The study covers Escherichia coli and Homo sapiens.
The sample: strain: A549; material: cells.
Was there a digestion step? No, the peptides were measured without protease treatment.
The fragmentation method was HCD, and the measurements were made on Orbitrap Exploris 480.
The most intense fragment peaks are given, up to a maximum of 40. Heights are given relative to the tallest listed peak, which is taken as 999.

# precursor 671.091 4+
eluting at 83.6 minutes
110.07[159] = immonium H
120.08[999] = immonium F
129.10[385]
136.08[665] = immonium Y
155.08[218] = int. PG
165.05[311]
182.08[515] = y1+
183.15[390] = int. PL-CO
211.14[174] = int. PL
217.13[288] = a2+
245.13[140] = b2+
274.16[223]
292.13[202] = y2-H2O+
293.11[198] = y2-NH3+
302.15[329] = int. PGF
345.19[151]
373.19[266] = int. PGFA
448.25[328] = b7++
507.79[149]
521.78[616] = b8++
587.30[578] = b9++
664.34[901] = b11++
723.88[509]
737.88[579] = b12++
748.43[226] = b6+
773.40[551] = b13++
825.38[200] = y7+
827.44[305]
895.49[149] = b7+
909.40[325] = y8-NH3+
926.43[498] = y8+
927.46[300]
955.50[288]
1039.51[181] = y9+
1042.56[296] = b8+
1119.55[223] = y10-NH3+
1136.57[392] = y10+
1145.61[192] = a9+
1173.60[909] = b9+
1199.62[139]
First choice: PFPRLHFFMPGFAPLTSRGSQQY (0.99)
Mods: none
Matched intensity: 81%
Bond coverage: 12 of 22
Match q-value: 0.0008
Measured neutral mass: 2680.335 Da
Order taken from the database: P1-F2, P3-H6, P10-G11, S17-Q22